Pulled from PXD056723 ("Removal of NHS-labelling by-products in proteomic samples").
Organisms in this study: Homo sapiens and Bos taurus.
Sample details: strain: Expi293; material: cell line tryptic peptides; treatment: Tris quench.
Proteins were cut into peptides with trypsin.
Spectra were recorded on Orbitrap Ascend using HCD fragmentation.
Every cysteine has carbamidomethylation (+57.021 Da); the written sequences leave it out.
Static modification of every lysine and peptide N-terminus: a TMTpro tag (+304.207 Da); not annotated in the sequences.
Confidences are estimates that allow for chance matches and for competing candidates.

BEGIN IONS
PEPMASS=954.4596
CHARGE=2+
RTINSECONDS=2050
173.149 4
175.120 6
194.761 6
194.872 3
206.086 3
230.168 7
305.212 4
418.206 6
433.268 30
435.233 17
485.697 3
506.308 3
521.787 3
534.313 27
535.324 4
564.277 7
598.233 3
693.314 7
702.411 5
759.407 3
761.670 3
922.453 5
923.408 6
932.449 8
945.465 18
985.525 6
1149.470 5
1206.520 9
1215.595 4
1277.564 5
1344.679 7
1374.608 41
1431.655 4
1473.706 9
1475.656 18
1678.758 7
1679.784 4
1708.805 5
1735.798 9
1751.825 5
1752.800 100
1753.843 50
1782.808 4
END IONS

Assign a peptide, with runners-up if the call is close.
QTPAGPETEEEPYR, probability 0.99

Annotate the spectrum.
175.120 is y1; 305.212 is intact tag; 418.206 is y3-NH3; 433.268 is b1; 435.233 is y3; 534.313 is b2; 564.277 is y4; 693.314 is y5; 702.411 is b4; 923.408 is y7; 945.465 is precursor-H2O^2; 985.525 is b7; 1206.520 is y10; 1215.595 is b9; 1277.564 is y11; 1344.679 is b10; 1374.608 is y12; 1473.706 is b11; 1475.656 is y13

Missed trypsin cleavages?
Missed cleavages: none.

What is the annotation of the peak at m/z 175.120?
The signal at m/z 175.120 corresponds to y1, namely the last residue (R), charge 1+.

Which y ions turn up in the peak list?
y1, y3, y4, y5, y7, y10, y11, y12 and y13.